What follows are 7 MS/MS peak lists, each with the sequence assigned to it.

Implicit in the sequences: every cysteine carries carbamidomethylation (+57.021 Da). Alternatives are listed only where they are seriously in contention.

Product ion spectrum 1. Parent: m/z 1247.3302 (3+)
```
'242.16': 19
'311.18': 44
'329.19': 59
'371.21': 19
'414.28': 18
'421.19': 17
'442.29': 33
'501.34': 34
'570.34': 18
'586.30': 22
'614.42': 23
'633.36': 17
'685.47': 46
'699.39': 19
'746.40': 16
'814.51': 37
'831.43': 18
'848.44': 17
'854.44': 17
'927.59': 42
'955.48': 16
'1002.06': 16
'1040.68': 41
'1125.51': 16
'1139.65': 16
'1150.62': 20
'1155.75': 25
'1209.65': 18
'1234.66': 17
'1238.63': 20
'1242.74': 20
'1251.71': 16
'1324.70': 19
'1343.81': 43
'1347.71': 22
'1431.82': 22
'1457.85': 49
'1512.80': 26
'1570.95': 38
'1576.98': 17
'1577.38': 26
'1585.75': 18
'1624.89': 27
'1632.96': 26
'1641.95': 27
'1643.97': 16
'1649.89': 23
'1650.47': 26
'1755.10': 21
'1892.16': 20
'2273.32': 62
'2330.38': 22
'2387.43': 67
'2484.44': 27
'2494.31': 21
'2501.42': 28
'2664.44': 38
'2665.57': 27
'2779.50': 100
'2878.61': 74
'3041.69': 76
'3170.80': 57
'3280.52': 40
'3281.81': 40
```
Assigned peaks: 501.34 = y4; 614.42 = y5; 685.47 = y6; 814.51 = y7; 927.59 = y8; 1040.68 = y9; 1155.75 = y10; 1242.74 = y11; 1343.81 = y12; 1457.85 = y13; 1570.95 = y14; 1641.95 = y15; 1755.10 = y16; 1892.16 = y17; 2273.32 = y21; 2330.38 = y22; 2387.43 = y23; 2501.42 = y24; 2664.44 = y25; 2779.50 = y26; 2878.61 = y27; 3041.69 = y28; 3170.80 = y29; 1585.75 = y29^2+; 1649.89 = y30^2+; 1209.65 = y33^3+; 329.19 = b3; 442.29 = b4; 570.34 = b5; 699.39 = b6; 1624.89 = y15-17; 2484.44 = y24-17; 1576.98 = y29-18^2+; 311.18 = b3-18; 414.28 = a4; 1002.06 = y18-17^2+ or y18-18^2+; 2665.57 = y25 13C
Sequences that fit:
1. ISQIQEYVDYNGGPGVQHIALNTSDIIEAIVNLR (0.99)

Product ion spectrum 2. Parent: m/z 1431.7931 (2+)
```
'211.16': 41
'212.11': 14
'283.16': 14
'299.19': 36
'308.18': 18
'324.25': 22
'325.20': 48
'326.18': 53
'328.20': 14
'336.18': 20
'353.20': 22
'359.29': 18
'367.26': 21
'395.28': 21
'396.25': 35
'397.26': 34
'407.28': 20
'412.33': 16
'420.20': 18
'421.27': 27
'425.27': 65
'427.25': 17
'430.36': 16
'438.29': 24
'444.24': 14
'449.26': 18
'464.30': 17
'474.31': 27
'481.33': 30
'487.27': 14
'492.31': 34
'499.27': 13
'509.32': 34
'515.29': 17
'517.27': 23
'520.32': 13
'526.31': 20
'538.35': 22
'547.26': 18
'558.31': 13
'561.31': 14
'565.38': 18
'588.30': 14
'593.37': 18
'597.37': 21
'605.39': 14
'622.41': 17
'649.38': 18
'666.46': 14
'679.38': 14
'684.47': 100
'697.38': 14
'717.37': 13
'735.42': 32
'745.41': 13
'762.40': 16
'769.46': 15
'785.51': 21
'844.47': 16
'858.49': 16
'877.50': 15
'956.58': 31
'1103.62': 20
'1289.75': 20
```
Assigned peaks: 359.29 = y3; 474.31 = y4; 684.47 = y6; 785.51 = y7; 956.58 = y9; 1103.62 = y10; 1289.75 = y12; 299.19 = b3; 396.25 = b4; 509.32 = b5; 622.41 = b6; 666.46 = y6-18; 492.31 = b5-17; 605.39 = b6-17; 762.40 = b8-18; 481.33 = a5
Sequences that fit:
1. AINPLITGTFGAFAGAASVFGNTPLDVIK (0.90)

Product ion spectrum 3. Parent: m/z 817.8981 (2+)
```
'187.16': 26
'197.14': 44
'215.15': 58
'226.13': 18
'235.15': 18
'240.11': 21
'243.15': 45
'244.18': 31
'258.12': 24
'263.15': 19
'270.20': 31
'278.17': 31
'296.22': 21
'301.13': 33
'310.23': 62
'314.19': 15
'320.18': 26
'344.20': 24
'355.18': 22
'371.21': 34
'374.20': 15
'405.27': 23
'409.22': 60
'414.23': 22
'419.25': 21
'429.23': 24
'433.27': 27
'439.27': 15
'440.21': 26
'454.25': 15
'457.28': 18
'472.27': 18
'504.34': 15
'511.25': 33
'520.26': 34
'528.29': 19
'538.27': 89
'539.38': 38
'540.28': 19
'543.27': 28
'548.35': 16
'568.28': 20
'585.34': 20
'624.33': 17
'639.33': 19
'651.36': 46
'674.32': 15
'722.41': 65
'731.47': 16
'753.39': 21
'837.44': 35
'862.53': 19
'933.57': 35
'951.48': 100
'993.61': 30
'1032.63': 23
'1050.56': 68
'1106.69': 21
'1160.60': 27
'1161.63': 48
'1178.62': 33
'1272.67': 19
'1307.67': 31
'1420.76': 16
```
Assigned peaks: 278.17 = y2; 409.22 = y3; 538.27 = y4; 651.36 = y5; 722.41 = y6; 837.44 = y7; 419.25 = y7^2+; 951.48 = y8; 1050.56 = y9; 1178.62 = y10; 1307.67 = y11; 1420.76 = y12; 215.15 = b2; 457.28 = b4; 585.34 = b5; 520.26 = y4-18; 1160.60 = y10-18; 197.14 = b2-18; 310.23 = b3-18; 439.27 = b4-18; 568.28 = b5-17; 187.16 = a2; 429.23 = a4; 539.38 = y4 13C
Sequences that fit:
1. LTLEQVNDAIEMMK (0.99)

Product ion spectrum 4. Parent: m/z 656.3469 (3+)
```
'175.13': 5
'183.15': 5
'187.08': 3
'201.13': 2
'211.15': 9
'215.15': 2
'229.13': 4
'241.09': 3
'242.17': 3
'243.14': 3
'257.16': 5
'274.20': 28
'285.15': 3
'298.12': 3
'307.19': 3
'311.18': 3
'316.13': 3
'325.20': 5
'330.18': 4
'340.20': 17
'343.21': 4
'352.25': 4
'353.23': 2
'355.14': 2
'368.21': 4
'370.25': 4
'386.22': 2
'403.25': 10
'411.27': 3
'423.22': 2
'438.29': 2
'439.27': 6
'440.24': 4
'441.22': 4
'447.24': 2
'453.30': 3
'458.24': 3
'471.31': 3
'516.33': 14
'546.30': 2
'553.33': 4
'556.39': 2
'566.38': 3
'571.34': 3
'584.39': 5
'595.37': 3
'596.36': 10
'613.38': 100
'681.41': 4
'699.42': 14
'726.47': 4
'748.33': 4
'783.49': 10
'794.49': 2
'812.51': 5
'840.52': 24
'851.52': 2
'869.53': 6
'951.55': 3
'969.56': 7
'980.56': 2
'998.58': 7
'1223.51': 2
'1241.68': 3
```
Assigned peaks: 175.13 = y1; 274.20 = y2; 403.25 = y3; 516.33 = y4; 613.38 = y5; 307.19 = y5^2+; 783.49 = y7; 840.52 = y8; 969.56 = y9; 370.25 = b3; 471.31 = b4; 584.39 = b5; 699.42 = b6; 812.51 = b7; 869.53 = b8; 998.58 = b9; 1241.68 = b12; 257.16 = y2-17; 595.37 = y5-18; 596.36 = y5-17; 951.55 = y9-18; 352.25 = b3-18; 453.30 = b4-18; 566.38 = b5-18; 681.41 = b6-18; 794.49 = b7-18; 851.52 = b8-18; 980.56 = b9-18
Sequences that fit:
1. KLQTLDLGEEGGIPLEVR (0.99)

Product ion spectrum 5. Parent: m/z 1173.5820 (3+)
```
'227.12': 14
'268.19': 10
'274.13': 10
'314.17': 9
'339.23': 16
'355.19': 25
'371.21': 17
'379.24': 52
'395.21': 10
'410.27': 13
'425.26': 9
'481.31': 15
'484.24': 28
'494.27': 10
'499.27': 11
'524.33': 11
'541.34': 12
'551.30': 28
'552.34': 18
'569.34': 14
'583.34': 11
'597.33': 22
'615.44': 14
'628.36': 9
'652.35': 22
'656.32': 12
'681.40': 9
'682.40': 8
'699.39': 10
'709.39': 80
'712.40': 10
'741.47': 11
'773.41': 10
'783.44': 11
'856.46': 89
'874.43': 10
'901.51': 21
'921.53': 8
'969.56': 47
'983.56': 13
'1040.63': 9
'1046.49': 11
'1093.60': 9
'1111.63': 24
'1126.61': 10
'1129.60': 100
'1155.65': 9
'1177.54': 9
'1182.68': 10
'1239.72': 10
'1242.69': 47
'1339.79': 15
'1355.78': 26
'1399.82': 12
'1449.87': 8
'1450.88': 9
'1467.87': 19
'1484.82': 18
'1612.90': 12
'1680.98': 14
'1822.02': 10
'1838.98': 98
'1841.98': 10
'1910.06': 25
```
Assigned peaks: 379.24 = y3; 494.27 = y4; 551.30 = y5; 652.35 = y6; 709.39 = y7; 355.19 = y7^2+; 856.46 = y8; 1242.69 = y11; 1355.78 = y12; 1484.82 = y13; 1612.90 = y14; 1838.98 = y16; 1910.06 = y17; 583.34 = b5; 1339.79 = b12; 1467.87 = b14; 1680.98 = b17; 339.23 = b3-18; 1449.87 = b14-18; 1450.88 = b14-17; 741.47 = a7; 969.56 = y9 or b9; 1111.63 = b10-18 or y10-18; 1129.60 = y10 or b10
Sequences that fit:
1. EVKPESVSLCPLGAAAAPEQELLCIFGTGDFGR (0.99)

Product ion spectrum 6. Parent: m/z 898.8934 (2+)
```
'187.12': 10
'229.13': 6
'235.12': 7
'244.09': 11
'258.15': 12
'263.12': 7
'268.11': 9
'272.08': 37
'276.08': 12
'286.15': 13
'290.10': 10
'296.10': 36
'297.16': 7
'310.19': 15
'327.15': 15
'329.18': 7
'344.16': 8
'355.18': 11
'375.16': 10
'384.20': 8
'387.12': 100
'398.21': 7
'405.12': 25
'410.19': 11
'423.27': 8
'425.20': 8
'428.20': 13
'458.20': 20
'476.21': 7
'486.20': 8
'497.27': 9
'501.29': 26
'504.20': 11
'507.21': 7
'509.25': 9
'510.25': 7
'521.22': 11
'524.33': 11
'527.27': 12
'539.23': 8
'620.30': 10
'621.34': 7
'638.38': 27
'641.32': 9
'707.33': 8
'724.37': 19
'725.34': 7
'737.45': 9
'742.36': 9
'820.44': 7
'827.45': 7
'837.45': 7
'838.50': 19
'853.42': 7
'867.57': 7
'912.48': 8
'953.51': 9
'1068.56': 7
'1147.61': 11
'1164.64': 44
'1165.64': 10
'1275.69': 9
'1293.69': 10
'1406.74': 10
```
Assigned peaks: 310.19 = y2; 423.27 = y3; 524.33 = y4; 638.38 = y5; 737.45 = y6; 838.50 = y7; 953.51 = y8; 1164.64 = y10; 1293.69 = y11; 290.10 = b2; 405.12 = b3; 504.20 = b4; 507.21 = y4-17; 620.30 = y5-18; 820.44 = y7-18; 1147.61 = y10-17; 1275.69 = y11-18; 272.08 = b2-18; 387.12 = b3-18; 486.20 = b4-18; 827.45 = b7-17; 476.21 = a4; 1165.64 = y10 13C
Sequences that fit:
1. ECDVEPNDTVNTIYK (0.99)

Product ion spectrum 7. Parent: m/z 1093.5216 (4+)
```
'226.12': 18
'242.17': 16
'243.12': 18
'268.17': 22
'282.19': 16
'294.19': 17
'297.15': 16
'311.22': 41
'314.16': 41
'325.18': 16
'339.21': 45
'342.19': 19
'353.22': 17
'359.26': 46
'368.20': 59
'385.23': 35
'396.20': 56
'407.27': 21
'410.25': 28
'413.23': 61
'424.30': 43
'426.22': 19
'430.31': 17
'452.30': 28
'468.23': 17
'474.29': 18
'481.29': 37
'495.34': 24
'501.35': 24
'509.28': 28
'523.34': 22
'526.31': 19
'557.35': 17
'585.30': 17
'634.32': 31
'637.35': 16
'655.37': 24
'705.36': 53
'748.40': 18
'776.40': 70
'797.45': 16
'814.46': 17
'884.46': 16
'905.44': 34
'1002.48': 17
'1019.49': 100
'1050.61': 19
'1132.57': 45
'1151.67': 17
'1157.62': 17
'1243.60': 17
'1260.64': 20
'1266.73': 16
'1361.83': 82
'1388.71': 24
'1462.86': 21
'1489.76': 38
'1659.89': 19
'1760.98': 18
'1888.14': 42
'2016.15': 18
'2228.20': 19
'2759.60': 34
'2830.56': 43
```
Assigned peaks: 359.26 = y3; 474.29 = y4; 634.32 = y5; 705.36 = y6; 353.22 = y6^2+; 776.40 = y7; 905.44 = y8; 1019.49 = y9; 1132.57 = y10; 1260.64 = y11; 1388.71 = y13; 1489.76 = y14; 1659.89 = y16; 1760.98 = y17; 1157.62 = y31^3+; 314.16 = b4; 413.23 = b5; 526.31 = b6; 342.19 = y3-17; 1002.48 = y9-17; 1243.60 = y11-17; 297.15 = b4-17; 396.20 = b5-17; 509.28 = b6-17; 637.35 = b7-17; 884.46 = b9-18; 385.23 = a5
Sequences that fit:
1. AGANVIQTFTFYCSEDKLELSHVTGITGAQINEAACDLAR (0.90)

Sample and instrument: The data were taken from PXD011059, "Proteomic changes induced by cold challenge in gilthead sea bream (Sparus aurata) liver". Species: Sparus aurata. The proteins were cleaved with trypsin. Data were collected on Q-Tof Ultima. MS2 resolution: low (0.5 m/z tolerance).